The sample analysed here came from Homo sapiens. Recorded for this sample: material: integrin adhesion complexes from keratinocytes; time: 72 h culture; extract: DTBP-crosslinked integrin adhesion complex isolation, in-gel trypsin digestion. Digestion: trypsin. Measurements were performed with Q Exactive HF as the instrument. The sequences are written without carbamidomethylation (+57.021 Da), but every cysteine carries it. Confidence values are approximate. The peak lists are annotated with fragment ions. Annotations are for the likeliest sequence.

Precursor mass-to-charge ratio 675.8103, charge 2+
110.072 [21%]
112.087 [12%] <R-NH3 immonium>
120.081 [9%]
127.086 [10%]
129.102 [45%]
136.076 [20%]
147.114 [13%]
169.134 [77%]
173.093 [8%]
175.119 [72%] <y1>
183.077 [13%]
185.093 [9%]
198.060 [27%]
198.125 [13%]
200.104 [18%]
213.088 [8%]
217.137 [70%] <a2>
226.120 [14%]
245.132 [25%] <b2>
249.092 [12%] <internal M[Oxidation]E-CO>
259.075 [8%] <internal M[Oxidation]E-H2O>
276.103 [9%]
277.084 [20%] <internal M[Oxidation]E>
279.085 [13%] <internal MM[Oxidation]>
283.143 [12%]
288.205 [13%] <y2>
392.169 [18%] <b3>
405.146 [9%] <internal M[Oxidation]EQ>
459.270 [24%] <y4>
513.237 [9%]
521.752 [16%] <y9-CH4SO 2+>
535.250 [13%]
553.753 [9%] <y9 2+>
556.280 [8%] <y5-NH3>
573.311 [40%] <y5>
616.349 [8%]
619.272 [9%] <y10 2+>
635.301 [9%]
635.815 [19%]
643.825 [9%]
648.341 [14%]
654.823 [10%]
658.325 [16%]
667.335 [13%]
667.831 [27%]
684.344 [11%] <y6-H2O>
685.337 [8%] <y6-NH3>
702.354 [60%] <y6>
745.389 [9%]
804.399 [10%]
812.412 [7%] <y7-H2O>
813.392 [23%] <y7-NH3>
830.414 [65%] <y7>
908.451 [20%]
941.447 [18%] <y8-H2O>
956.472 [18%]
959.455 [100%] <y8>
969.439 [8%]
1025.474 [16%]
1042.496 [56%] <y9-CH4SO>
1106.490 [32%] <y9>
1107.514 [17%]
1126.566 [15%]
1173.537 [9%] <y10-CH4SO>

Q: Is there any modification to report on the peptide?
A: Yes, the peptide bears oxidation on M3.

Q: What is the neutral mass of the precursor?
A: Neutral mass: 1349.606 Da; formula: (m/z − 1.00728) × 2.

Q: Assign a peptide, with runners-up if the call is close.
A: LMM[Oxidation]EQENGNLR, 99%

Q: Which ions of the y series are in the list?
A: y1, y2, y4, y5, y6, y7, y8, y9 and y10.

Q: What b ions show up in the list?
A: b2 and b3.

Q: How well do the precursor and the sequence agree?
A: theoretical_mz=675.8107; error=-0.5 ppm.